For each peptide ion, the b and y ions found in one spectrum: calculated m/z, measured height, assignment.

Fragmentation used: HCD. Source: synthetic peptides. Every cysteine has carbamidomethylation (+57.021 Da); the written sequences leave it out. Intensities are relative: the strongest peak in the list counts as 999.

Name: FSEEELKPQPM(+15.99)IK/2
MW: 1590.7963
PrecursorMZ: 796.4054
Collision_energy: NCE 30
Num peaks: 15
147.11 118 y1
235.11 141 b2
260.20 180 y2
493.19 198 b4
504.29 648 y4
614.83 157 y10^2
622.24 231 b5
722.87 191 y12^2
729.40 999 y6
857.49 214 y7
863.41 127 b7
970.58 151 y8
1088.53 190 b9
1099.62 103 y9
1444.74 103 y12

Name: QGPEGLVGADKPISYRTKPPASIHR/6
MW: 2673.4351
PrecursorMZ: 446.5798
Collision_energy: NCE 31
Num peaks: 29
156.59 25 y2^2
175.12 430 y1
186.09 41 b2
256.65 39 y4^2
283.14 125 b3
312.18 288 y2
340.70 226 y6^2
389.22 572 y7^2
412.18 45 b4
425.26 160 y3
469.20 420 b5
471.60 124 y12^3
509.29 87 y13^3
512.29 623 y4
541.64 999 y14^3
582.29 541 b6
583.33 347 y5
584.34 246 y15^3
622.68 247 y16^3
646.36 108 y17^3
663.38 51 y11^2
665.37 387 y18^3
665.69 434 b19^3
680.38 474 y6
698.39 113 y19^3
706.89 325 y12^2
763.43 165 y13^2
777.44 144 y7
811.96 651 y14^2

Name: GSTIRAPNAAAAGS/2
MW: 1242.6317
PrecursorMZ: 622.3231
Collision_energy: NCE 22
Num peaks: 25
106.05 17 y1
145.06 46 b2
163.07 65 y2
234.11 154 y3
246.11 7 b3
305.15 145 y4
359.19 15 b4
376.18 39 y5
434.74 35 b9^2
447.22 16 y6
470.25 263 b10^2
505.77 980 b11^2
515.29 51 b5
541.29 999 b12^2
569.80 632 b13^2
586.33 62 b6
658.32 46 y8
729.35 22 y9
797.43 25 b8
868.46 57 b9
885.45 37 y10
939.50 199 b10
998.54 15 y11
1010.54 286 b11
1081.57 46 b12

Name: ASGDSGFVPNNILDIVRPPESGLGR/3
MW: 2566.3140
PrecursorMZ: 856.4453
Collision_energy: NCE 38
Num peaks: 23
159.08 105 b2
175.12 264 y1
216.10 44 b3
232.14 30 y2
331.12 112 b4
402.25 37 y4
418.16 55 b5
475.18 38 b6
489.28 212 y5
534.30 35 y10^2
590.84 465 y11^2
622.25 67 b7
648.36 67 y12^2
704.90 66 y13^2
721.32 29 b8
761.44 45 y14^2
812.43 365 y8
818.46 75 y15^2
875.48 79 y16^2
924.01 999 y17^2
973.54 154 y18^2
1047.08 46 y19^2
1075.59 62 y20^2